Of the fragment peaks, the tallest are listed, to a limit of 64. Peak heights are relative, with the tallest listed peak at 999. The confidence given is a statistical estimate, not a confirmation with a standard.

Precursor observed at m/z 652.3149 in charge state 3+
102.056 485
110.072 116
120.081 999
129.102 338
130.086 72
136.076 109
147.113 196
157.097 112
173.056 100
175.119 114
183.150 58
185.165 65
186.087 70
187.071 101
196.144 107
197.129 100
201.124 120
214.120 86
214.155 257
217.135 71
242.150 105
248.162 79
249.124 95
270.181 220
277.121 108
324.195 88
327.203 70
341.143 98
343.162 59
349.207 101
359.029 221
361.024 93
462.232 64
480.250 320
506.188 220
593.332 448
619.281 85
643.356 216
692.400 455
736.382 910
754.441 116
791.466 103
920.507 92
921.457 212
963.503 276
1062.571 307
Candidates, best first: {"FENDIETGEEVVLMTTK": "secure, 99%"}
Mods: none | Mass error: -0.6 ppm | Explained intensity: 49% | Bond coverage: 11 of 16 | Protein: PUA domain-containing protein (SHCRBa_044_M03_R_30, A0A059Q2R9) | Residues: 81-97 | Precursor neutral mass: 1953.923 Da
Labelled peaks:
m/z 102.056: Imm-E
m/z 120.081: Imm-F
m/z 129.102: y1-H2O
m/z 130.086: y1-NH3
m/z 147.113: y1
m/z 248.162: y2
m/z 249.124: a2
m/z 277.121: b2
m/z 343.162: int NDI
m/z 349.207: y3
m/z 462.232: y4-H2O
m/z 480.250: y4
m/z 506.188: b4
m/z 593.332: y5
m/z 619.281: b5
m/z 692.400: y6
m/z 791.466: y7
m/z 920.507: y8

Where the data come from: Proteins were digested with trypsin. Instrument = Q Exactive.